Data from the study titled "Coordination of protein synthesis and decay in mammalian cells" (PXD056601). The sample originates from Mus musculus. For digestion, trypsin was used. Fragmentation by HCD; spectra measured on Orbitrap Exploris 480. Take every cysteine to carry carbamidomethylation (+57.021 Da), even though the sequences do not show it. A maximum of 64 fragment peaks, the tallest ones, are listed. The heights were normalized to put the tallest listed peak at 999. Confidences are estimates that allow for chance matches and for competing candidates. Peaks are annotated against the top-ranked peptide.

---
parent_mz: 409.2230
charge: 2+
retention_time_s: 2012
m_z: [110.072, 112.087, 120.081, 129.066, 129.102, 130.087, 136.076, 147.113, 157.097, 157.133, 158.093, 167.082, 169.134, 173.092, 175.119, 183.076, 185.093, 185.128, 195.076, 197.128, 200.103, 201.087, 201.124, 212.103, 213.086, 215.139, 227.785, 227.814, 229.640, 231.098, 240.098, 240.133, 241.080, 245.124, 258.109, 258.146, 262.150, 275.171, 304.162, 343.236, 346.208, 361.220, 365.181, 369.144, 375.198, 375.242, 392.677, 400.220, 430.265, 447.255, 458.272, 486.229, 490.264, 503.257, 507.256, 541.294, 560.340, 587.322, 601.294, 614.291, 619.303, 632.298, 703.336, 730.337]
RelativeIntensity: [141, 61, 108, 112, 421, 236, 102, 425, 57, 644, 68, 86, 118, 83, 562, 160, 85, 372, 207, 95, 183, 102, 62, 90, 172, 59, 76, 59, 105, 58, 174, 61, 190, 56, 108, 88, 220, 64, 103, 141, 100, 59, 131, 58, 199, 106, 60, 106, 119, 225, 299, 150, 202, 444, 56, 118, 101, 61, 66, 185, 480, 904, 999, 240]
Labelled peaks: 147.113 y1+ +K, 275.171 y2+ +Q, 346.208 y3+ +A, 447.255 y4+ +T, 560.340 y5+ +I, 258.109 b2+ +QE, 129.102 y1-H2O+, 130.087 y1-NH3+, 258.146 y2-NH3+, 240.098 b2-H2O+, 241.080 b2-NH3+, 400.220 precursor-H2O++
Possible peptides:
- QEITAQK - confident
Modified residues: none
Formula: C34H60N10O13
Calculated monoisotopic mass: 816.4341 Da
Precursor mass error: -3.3 ppm
Bond coverage: 5 of 6
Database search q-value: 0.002